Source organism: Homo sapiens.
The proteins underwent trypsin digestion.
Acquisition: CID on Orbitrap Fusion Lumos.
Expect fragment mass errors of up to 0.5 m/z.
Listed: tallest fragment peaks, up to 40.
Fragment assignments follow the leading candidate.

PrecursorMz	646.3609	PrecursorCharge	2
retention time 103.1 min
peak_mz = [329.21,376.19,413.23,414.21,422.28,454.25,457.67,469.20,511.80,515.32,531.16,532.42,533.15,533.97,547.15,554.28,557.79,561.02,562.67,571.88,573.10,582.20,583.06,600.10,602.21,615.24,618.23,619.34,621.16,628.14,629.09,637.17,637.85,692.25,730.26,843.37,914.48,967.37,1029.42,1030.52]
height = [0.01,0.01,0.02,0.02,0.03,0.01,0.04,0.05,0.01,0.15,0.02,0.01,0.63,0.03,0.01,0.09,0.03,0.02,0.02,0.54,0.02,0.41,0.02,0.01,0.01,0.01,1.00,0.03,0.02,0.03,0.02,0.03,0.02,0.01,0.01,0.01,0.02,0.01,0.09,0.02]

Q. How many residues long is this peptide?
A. Its length is 11 residues.

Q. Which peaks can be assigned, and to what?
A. {"b3": 515.32, "b9": 1029.42, "b4-H2O": 554.28, "b9 iso1": 1030.52}

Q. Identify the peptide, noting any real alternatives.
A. (tmt)-AITGASLADIM
How sure: near certain

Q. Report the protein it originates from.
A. Large ribosomal subunit protein eL24 (RPL24, P83731), residues 81 to 91.